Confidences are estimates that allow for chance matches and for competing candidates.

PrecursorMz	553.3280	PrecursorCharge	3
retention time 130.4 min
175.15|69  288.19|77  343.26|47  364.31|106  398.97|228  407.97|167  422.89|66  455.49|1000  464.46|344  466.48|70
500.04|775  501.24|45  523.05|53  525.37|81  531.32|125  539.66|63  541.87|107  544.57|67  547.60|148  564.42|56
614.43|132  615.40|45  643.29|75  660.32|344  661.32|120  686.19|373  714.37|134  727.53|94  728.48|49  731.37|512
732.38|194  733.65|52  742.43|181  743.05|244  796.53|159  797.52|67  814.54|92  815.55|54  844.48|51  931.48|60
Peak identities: 175.15 (y1 +R), 288.19 (y2 +I), 531.32 (y4 +NE), 660.32 (y5 +E), 731.37 (y6 +A), 844.48 (y7 +L), 422.89 (y7++), 931.48 (y8 +S), 466.48 (y8++), 523.05 (y9++ +L), 614.43 (b4), 727.53 (b5 +L), 364.31 (b5++), 814.54 (b6 +S), 407.97 (b6++), 464.46 (b7++ +L), 500.04 (b8++ +A), 564.42 (b9++ +E), 686.19 (b11++ +NE), 742.43 (b12++ +I), 643.29 (y5-NH3), 714.37 (y6-NH3), 796.53 (b6-H2O), 398.97 (b6-H2O++), 455.49 (b7-H2O++), 733.65 (b12-H2O++), 547.60 (p-H2O+++), 615.40 (b4 isotope), 661.32 (y5 isotope), 728.48 (b5 isotope), 732.38 (y6 isotope), 797.52 (b6-H2O isotope), 815.55 (b6 isotope)
Candidate: (+229.16)-SLAILSLAENEIR
Estimated probability: 99%
Formula: C70[13C]4H129N18[15N]O23
Theoretical neutral mass: 1656.9613 Da
Precursor mass error: +0.5 ppm
Explained intensity: 90%
Order taken from the database: S1-I4, N10-E11

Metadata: The origin of the sample is Homo sapiens. Sample details: fraction: 17. Digestion enzyme: trypsin. Instrument: Orbitrap Fusion Lumos; fragmentation: CID. Expect fragment mass errors of up to 0.5 m/z.